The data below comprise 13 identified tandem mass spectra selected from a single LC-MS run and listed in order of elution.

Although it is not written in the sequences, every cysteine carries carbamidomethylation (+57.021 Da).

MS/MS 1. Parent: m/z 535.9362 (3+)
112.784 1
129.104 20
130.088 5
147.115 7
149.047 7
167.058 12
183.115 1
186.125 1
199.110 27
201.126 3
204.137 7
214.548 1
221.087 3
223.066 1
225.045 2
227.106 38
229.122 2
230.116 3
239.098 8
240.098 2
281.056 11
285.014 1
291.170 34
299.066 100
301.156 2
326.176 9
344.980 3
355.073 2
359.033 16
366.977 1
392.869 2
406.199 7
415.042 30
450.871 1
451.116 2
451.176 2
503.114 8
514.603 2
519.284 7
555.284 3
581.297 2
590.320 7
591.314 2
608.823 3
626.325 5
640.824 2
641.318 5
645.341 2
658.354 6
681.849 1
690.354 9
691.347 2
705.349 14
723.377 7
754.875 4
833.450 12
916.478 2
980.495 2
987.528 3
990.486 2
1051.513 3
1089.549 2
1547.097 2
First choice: PEVTQAM[Oxidation]KDALDSGK
Posterior probability: 99%
Error: +9.4 ppm | Share of listed intensity explained: 50% | Protein's organism: Homo sapiens
Annotation: 129.10: y1-H2O; 130.09: y1-NH3; 147.12: y1; 183.12: int(VT-H2O); 186.13: y2-H2O; 199.11: a2; 201.13: int(VT); 204.14: y2; 227.11: b2; 229.12: int(EV); 230.12: int(TQ); 291.17: y3; 301.16: int(TQA); 326.18: b3; 406.20: y4; 514.60: prec-CH4SO³⁺; 519.28: y5; 555.28: b5; 590.32: y6; 608.82: y12-CH4SO²⁺; 626.33: b6; 640.82: y12²⁺; 658.35: y13-CH4SO²⁺; 690.35: y13²⁺; 705.35: y7; 754.88: y14²⁺; 833.45: y8; 987.53: y10-CH4SO; 1051.51: y10

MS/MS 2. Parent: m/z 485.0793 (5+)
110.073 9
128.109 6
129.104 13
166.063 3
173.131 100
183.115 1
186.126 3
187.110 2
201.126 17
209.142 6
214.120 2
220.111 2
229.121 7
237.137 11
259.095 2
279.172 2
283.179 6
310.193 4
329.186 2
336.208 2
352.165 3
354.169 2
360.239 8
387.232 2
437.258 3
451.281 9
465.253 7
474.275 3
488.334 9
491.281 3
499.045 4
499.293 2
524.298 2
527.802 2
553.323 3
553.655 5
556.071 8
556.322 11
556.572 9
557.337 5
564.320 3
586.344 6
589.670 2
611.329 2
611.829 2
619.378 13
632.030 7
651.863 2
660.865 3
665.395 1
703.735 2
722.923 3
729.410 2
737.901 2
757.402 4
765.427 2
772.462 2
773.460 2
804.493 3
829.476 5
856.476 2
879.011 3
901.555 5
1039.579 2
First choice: SILDVHVNVGGRSSVPGKMKGRK
Posterior probability: 90%
Error: +6.9 ppm | Share of listed intensity explained: 73% | Protein's organism: Homo sapiens
Annotation: 110.07: immonium H; 129.10: y1-H2O; 173.13: a2; 183.12: b2-H2O; 186.13: int(GK); 187.11: int(SV); 201.13: b2; 209.14: int(VH-CO); 214.12: int(VN); 229.12: int(LD); 237.14: int(VH); 283.18: int(PGK); 310.19: y5²⁺; 336.21: int(VHV); 352.17: int(DVH); 360.24: y3; 451.28: y8²⁺; 465.25: int(LDVH); 488.33: y4; 553.32: y16³⁺; 553.66: y16³⁺ iso1; 586.34: y17³⁺; 619.38: y5; 632.03: y18³⁺; 722.92: y14²⁺; 772.46: y15²⁺; 804.49: y7; 829.48: y16²⁺; 879.01: y17²⁺; 901.56: y8

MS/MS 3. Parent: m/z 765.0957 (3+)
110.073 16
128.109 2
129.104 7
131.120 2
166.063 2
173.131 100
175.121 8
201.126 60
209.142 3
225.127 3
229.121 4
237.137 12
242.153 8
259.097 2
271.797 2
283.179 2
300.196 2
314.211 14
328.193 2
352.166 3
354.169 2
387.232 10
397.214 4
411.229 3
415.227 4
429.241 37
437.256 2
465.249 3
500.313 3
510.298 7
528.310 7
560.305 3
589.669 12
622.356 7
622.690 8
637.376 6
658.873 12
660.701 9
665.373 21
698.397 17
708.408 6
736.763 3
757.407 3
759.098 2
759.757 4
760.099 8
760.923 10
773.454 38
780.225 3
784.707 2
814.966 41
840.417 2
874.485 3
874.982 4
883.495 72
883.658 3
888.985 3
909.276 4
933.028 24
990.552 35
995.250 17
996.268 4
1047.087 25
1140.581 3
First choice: SILDVHVNVGGRSSVPGKMKGR
Posterior probability: 90%
Error: +7.3 ppm | Share of listed intensity explained: 83% | Protein's organism: Homo sapiens
Annotation: 110.07: immonium H; 173.13: a2; 175.12: y1; 201.13: b2; 209.14: int(VH-CO); 229.12: int(LD); 237.14: int(VH); 283.18: int(PGK); 314.21: b3; 328.19: int(LDV); 352.17: int(DVH); 387.23: y7²⁺; 411.23: b4-H2O; 429.24: b4; 465.25: int(LDVH); 500.31: a5; 510.30: b5-H2O; 528.31: b5; 637.38: a6; 658.87: y13²⁺; 660.70: y19³⁺; 665.37: b6; 698.40: y20³⁺; 708.41: y14²⁺; 759.10: prec-H2O³⁺; 760.92: b15²⁺; 773.45: y7; 814.97: y16²⁺; 874.49: y17-H2O²⁺; 874.98: y17-NH3²⁺; 883.50: y17²⁺; 933.03: y18²⁺; 990.55: y19²⁺; 1047.09: y20²⁺

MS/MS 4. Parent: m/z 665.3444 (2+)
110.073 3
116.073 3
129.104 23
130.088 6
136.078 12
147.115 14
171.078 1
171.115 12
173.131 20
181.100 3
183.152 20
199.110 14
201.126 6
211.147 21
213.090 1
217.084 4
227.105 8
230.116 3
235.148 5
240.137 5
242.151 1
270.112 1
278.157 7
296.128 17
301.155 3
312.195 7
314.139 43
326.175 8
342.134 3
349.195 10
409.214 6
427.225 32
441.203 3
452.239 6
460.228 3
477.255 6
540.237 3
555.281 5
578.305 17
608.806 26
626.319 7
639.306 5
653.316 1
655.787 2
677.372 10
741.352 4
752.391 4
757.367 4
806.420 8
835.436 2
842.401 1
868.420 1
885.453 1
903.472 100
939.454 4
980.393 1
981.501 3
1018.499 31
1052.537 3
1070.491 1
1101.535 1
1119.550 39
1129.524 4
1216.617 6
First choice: LPTDPEVTQAMK
Posterior probability: 99%
Error: +7.2 ppm | Share of listed intensity explained: 90% | Protein's organism: Homo sapiens
Annotation: 129.10: y1-H2O; 130.09: y1-NH3; 147.12: y1; 171.12: int(PT-CO); 173.13: int(VT-CO); 181.10: int(PT-H2O); 183.15: a2; 199.11: int(PT); 201.13: int(VT); 211.15: b2; 213.09: int(DP); 217.08: int(TD); 227.11: int(PE); 230.12: int(TQ); 278.16: y2; 296.13: int(PTD-H2O); 301.16: int(TQA); 312.20: b3; 314.14: int(PTD); 326.18: int(PEV); 342.13: int(DPE); 349.20: y3; 409.21: b4-H2O; 427.23: b4; 441.20: int(DPEV); 452.24: y8²⁺; 460.23: y4-NH3; 477.26: y4; 540.24: int(PTDPE); 555.28: int(PEVTQ); 578.31: y5; 608.81: y11²⁺; 626.32: int(PEVTQA); 639.31: int(PTDPEV); 653.32: b6; 677.37: y6; 752.39: b7; 806.42: y7; 835.44: b8-H2O; 885.45: y8-H2O; 903.47: y8; 981.50: b9; 1018.50: y9; 1052.54: b10; 1101.54: y10-H2O; 1119.55: y10

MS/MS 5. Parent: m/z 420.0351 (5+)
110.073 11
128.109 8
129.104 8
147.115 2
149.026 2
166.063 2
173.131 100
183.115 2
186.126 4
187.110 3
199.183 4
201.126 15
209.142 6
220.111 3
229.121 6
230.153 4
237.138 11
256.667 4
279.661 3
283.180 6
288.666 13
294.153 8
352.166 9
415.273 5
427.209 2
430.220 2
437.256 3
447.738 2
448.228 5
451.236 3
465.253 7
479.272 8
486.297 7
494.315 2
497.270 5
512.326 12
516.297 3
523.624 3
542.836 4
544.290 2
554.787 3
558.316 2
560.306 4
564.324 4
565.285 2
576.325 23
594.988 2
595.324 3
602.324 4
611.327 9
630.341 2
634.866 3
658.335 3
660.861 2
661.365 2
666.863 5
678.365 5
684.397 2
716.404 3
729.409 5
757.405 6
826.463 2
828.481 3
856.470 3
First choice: SILDVHVNVGGRSSVPGKM[Oxidation]K
Posterior probability: 99%
Error: +8.7 ppm | Share of listed intensity explained: 72% | Protein's organism: Homo sapiens
Annotation: 110.07: immonium H; 129.10: y1-H2O; 147.12: y1; 173.13: a2; 183.12: b2-H2O; 186.13: int(GK); 187.11: int(SV); 201.13: b2; 209.14: int(VH-CO); 229.12: int(LD); 230.15: y2-CH4SO; 237.14: int(VH); 256.67: y5-CH4SO²⁺; 283.18: int(PGK); 288.67: y5²⁺; 294.15: y2; 352.17: int(DVH); 415.27: y4-CH4SO; 430.22: int(PGKM[Oxidation]); 451.24: int(DVHV); 465.25: int(LDVH); 479.27: y4; 512.33: y5-CH4SO; 523.62: y15³⁺; 560.31: y11²⁺; 576.33: y5; 594.99: y17³⁺; 595.32: y17³⁺ iso1; 634.87: y13-CH4SO²⁺; 666.86: y13²⁺; 684.40: y14-CH4SO²⁺; 716.40: y14²⁺

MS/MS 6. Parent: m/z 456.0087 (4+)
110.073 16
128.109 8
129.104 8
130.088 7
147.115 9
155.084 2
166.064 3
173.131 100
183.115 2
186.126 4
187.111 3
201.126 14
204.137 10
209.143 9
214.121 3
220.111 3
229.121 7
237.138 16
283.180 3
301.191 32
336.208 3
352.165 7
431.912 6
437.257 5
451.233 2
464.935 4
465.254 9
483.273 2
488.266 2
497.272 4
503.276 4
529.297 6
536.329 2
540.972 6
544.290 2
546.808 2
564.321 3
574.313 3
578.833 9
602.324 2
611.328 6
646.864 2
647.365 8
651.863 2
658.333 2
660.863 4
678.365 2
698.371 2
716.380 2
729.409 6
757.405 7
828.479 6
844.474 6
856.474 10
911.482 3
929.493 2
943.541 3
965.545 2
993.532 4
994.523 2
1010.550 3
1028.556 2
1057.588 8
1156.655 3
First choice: SILDVHVNVGGRSSVPGK
Posterior probability: 99%
Error: +8.4 ppm | Share of listed intensity explained: 75% | Protein's organism: Homo sapiens
Annotation: 110.07: immonium H; 129.10: y1-H2O; 130.09: y1-NH3; 147.12: y1; 155.08: int(PG); 173.13: a2; 183.12: b2-H2O; 186.13: y2-H2O; 187.11: y2-NH3; 201.13: b2; 204.14: y2; 209.14: int(VH-CO); 214.12: int(VN); 229.12: int(LD); 237.14: int(VH); 283.18: y3-H2O; 301.19: y3; 336.21: int(VHV); 352.17: int(DVH); 431.91: y13³⁺; 451.23: int(DVHV); 464.94: y14³⁺; 465.25: int(LDVH); 503.28: y15³⁺; 529.30: y11²⁺; 540.97: y16³⁺; 578.83: y12²⁺; 647.37: y13²⁺; 844.47: y9; 943.54: y10; 1057.59: y11; 1156.66: y12

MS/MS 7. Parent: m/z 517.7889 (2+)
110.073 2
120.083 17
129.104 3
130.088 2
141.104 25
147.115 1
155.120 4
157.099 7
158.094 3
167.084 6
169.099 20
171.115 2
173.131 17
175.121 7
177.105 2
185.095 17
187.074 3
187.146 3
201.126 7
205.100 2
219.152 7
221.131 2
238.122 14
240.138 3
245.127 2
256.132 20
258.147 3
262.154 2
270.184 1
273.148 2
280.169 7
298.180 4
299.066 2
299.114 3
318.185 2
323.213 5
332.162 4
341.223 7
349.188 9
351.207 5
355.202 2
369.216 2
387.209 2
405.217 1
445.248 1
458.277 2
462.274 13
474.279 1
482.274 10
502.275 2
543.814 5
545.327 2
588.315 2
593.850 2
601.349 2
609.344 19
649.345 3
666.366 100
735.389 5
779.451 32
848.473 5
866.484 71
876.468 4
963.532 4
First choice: APSIGFLSSR
Posterior probability: 99%
Error: +7.3 ppm | Share of listed intensity explained: 88% | Protein's organism: Homo sapiens
Annotation: 120.08: immonium F; 141.10: a2; 157.10: int(PS-CO); 158.09: y1-NH3; 167.08: int(PS-H2O); 169.10: b2; 171.12: int(IG); 173.13: int(SI-CO); 175.12: y1; 177.11: int(GF-CO); 185.10: int(PS); 201.13: int(SI); 205.10: int(GF); 238.12: b3-H2O; 240.14: int(SIG-H2O); 245.13: y2-NH3; 256.13: b3; 258.15: int(SIG); 262.15: y2; 280.17: int(PSI-H2O); 298.18: int(PSI); 318.19: int(IGF); 332.16: y3-NH3; 341.22: a4; 349.19: y3; 351.21: b4-H2O; 355.20: int(PSIG); 369.22: b4; 405.22: int(SIGF); 445.25: y4-NH3; 462.27: y4; 482.27: y9²⁺; 502.28: int(PSIGF); 609.34: y5; 649.35: y6-NH3; 666.37: y6; 779.45: y7; 848.47: y8-H2O; 866.48: y8; 963.53: y9

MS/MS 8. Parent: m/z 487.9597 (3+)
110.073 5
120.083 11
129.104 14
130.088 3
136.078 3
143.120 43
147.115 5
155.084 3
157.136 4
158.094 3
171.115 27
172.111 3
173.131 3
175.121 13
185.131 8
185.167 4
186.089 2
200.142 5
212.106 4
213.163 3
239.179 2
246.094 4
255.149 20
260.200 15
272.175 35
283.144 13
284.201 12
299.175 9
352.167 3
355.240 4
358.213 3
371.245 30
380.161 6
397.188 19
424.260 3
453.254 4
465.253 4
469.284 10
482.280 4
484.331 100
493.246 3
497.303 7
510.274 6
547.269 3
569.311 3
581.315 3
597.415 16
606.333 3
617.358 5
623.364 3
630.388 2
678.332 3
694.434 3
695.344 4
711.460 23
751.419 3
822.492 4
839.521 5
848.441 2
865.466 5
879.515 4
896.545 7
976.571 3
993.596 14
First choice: AVLANPGQNILVPR
Posterior probability: 99%
Error: +7.5 ppm | Share of listed intensity explained: 79% | Protein's organism: Homo sapiens
Annotation: 143.12: a2; 155.08: int(PG); 157.14: int(LA-CO); 158.09: y1-NH3; 171.12: b2; 175.12: y1; 185.13: int(LA); 185.17: int(VL-CO); 186.09: int(AN); 212.11: int(NP); 213.16: int(VL); 255.15: y2-NH3; 272.18: y2; 283.14: int(ANP); 284.20: b3; 299.18: int(LAN); 355.24: b4; 371.25: y3; 397.19: int(NPGQ); 469.28: b5; 484.33: y4; 497.30: y9²⁺; 510.27: int(PGQNI); 597.42: y5; 606.33: b7-NH3; 623.36: b7; 694.43: y6-NH3; 711.46: y6; 751.42: b8; 822.49: y7-NH3; 839.52: y7; 848.44: b9-NH3; 865.47: b9; 879.52: y8-NH3; 896.55: y8; 976.57: y9-NH3; 993.60: y9

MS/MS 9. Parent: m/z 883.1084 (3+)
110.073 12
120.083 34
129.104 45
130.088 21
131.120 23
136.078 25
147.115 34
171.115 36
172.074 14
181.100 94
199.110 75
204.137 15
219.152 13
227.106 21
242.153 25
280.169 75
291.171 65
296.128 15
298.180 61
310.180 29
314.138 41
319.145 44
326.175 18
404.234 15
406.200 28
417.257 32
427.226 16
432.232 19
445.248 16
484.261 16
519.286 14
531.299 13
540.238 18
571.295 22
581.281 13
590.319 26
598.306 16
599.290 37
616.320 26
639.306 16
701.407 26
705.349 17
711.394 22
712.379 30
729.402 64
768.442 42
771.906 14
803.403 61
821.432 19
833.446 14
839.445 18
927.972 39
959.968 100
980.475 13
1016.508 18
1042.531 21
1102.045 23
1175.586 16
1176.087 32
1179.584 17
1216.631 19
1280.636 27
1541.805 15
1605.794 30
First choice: PTVFGNLPTDPEVTQAM[Oxidation]KDALDSGK
Posterior probability: 99%
Error: +7.0 ppm | Share of listed intensity explained: 86% | Protein's organism: Homo sapiens
Annotation: 120.08: immonium F; 129.10: y1-H2O; 130.09: y1-NH3; 147.12: y1; 171.12: a2; 172.07: int(GN); 181.10: b2-H2O; 199.11: b2; 204.14: y2; 227.11: int(PE); 280.17: b3-H2O; 291.17: y3; 296.13: int(PTD-H2O); 298.18: b3; 314.14: int(PTD); 319.15: int(FGN); 326.18: int(PEV); 406.20: y4; 417.26: a4; 427.23: int(LPTD); 432.23: int(FGNL); 445.25: b4; 484.26: b5-H2O; 519.29: y5; 540.24: int(PTDPE); 581.28: y11-H2O²⁺; 590.32: y6; 598.31: b6-H2O; 599.29: b6-NH3; 616.32: b6; 639.31: int(PTDPEV); 701.41: a7; 705.35: y7; 711.39: b7-H2O; 712.38: b7-NH3; 729.40: b7; 803.40: y15²⁺; 833.45: y8; 927.97: y18-CH4SO²⁺; 959.97: y18²⁺; 980.48: y9; 1016.51: y19²⁺; 1042.53: b10; 1102.05: y21²⁺; 1175.59: y22²⁺; 1176.09: y22²⁺ iso1; 1179.58: y11; 1216.63: y12-CH4SO; 1280.64: y12; 1541.81: y15-CH4SO; 1605.79: y15

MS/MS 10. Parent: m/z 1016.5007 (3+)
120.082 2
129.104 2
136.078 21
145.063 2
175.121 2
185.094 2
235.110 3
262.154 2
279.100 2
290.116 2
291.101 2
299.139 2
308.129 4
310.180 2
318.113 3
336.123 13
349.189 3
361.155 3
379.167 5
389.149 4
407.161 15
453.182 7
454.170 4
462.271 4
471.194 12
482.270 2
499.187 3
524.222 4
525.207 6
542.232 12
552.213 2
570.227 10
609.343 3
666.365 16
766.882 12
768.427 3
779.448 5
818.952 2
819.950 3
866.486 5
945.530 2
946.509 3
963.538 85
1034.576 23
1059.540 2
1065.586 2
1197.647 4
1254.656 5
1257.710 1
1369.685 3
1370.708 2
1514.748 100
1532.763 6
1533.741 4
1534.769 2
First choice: [Acetyl]-EVTQAMKDALDSGKYNGYAPSIGFLSSR
Posterior probability: 90%
Error: +3.2 ppm | Share of listed intensity explained: 65% | Protein's organism: Homo sapiens
Annotation: 120.08: immonium F; 136.08: immonium Y; 145.06: int(SG); 175.12: y1; 185.09: int(PS); 235.11: int(YA); 262.15: y2; 349.19: y3; 462.27: y4; 482.27: y9²⁺; 609.34: y5; 666.37: y6; 779.45: y7; 866.49: y8; 945.53: y9-H2O; 946.51: y9-NH3; 963.54: y9; 1034.58: y10; 1197.65: y11; 1254.66: y12; 1514.75: y14-NH3

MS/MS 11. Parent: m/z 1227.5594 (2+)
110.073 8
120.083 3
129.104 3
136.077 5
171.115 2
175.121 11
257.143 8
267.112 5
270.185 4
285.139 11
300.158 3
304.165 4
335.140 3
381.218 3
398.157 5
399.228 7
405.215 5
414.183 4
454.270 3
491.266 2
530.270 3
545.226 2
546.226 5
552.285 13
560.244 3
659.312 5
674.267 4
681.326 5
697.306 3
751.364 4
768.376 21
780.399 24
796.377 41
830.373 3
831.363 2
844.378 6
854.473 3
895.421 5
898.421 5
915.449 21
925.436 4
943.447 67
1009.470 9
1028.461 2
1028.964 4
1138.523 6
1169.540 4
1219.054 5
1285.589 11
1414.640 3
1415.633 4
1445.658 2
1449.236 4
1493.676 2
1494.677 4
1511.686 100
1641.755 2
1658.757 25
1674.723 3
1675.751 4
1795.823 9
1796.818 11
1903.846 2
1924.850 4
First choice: VGIEMEHFPEFENDVEFTER
Posterior probability: 99%
Error: +8.0 ppm | Share of listed intensity explained: 90% | Protein's organism: Homo sapiens
Annotation: 110.07: immonium H; 120.08: immonium F; 129.10: a2; 171.12: int(GI); 175.12: y1; 257.14: int(HF-CO); 267.11: int(EH); 270.19: b3; 285.14: int(HF); 300.16: int(GIE); 304.17: y2; 381.22: b4-H2O; 398.16: int(MEH); 399.23: b4; 405.22: y3; 414.18: int(EHF); 530.27: b5; 545.23: int(MEHF); 552.29: y4; 659.31: b6; 681.33: y5; 768.38: a7; 780.40: y6; 796.38: b7; 895.42: y7; 898.42: y14²⁺; 915.45: a8; 925.44: b8-H2O; 943.45: b8; 1009.47: y8; 1028.46: y16²⁺; 1028.96: y16²⁺ iso1; 1138.52: y9; 1169.54: b10; 1219.05: prec-NH3²⁺; 1285.59: y10; 1414.64: y11; 1415.63: y11 iso1; 1445.66: b12; 1493.68: y12-H2O; 1494.68: y12-H2O iso1; 1511.69: y12; 1658.76: y13; 1674.72: b14; 1795.82: y14; 1796.82: y14 iso1; 1924.85: y15

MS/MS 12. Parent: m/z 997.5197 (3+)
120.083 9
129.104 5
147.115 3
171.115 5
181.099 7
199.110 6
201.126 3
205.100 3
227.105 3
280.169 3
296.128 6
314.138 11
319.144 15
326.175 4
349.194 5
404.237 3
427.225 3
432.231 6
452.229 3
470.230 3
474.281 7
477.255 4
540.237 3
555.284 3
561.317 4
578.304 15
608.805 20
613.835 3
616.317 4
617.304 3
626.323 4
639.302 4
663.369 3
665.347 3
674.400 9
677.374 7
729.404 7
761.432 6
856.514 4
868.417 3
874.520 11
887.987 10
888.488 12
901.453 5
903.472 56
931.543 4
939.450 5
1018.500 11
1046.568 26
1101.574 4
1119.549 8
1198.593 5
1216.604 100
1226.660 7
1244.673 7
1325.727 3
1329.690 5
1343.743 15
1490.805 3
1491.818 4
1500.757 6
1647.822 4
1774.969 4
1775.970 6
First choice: KTMISLSIGDPTVFGNLPTDPEVTQAMK
Posterior probability: 99%
Error: +7.8 ppm | Share of listed intensity explained: 92% | Protein's organism: Homo sapiens
Annotation: 120.08: immonium F; 129.10: y1-H2O; 147.12: y1; 171.12: int(IG); 181.10: b3²⁺; 199.11: int(PT); 201.13: int(IS); 205.10: int(FG); 227.11: int(PE); 296.13: int(DPT-H2O); 314.14: int(DPT); 319.14: int(FGN); 326.18: int(PEV); 349.19: y3; 427.23: int(LPTD); 432.23: int(FGNL); 474.28: b4; 477.26: y4; 540.24: int(PTDPE); 555.28: int(PEVTQ); 561.32: b5; 578.30: y5; 608.81: y11²⁺; 613.84: b12-H2O²⁺; 616.32: int(PTVFGN); 626.32: int(PEVTQA); 663.37: b13-H2O²⁺; 665.35: y12²⁺; 674.40: b6; 677.37: y6; 761.43: b7; 856.51: b8-H2O; 874.52: b8; 887.99: b17²⁺; 888.49: b17²⁺ iso1; 903.47: y8; 931.54: b9; 1018.50: y9; 1046.57: b10; 1119.55: y10; 1198.59: y11-H2O; 1216.60: y11; 1226.66: b12-H2O; 1244.67: b12; 1325.73: b13-H2O; 1329.69: y12; 1343.74: b13; 1490.81: b14; 1491.82: b14 iso1; 1500.76: y14; 1647.82: y15; 1774.97: b17; 1775.97: b17 iso1

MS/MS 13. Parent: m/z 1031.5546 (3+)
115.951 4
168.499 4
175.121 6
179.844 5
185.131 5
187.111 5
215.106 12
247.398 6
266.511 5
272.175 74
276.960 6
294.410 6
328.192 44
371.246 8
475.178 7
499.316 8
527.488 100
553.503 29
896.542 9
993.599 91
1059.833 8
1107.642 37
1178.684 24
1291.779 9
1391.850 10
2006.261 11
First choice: VILTSGCSQAIDLCLAVLANPGQNILVPR
Posterior probability: 90%
Error: -3.3 ppm | Share of listed intensity explained: 48% | Protein's organism: Homo sapiens
Annotation: 175.12: y1; 185.13: int(AI); 272.18: y2; 371.25: y3; 896.54: y8; 993.60: y9; 1107.64: y10; 1178.68: y11

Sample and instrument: The analysed material came from Homo sapiens. The experiment used HCD for fragmentation.